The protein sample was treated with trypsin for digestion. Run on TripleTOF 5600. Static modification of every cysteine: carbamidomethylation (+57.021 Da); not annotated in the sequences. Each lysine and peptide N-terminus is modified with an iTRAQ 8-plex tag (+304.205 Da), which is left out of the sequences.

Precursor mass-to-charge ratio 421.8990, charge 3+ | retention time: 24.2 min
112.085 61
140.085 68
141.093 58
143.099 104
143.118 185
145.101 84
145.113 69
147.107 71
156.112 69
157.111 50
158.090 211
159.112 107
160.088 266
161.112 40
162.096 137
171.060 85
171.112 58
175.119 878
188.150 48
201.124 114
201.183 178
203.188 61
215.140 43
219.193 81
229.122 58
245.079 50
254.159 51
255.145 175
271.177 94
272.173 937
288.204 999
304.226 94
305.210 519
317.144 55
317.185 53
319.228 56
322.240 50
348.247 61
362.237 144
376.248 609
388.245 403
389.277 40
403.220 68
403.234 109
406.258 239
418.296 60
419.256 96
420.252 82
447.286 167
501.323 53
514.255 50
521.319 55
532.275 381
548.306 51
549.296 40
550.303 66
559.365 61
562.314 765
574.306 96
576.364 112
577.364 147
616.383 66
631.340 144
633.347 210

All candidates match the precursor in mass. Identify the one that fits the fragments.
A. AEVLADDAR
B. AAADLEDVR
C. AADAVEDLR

Result: C, AADAVEDLR.

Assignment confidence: 0.99
What each peak is:
175.12  y1
288.20  y2
403.23  y3
532.28  y4
631.34  y5
376.25  b1
447.29  b2
562.31  b3
633.35  b4
158.09  y1-NH3
271.18  y2-NH3
514.26  y4-H2O
143.12  int(AV-CO)
171.11  int(AV)
245.08  int(ED)
112.09  immonium R-NH3
305.21  intact tag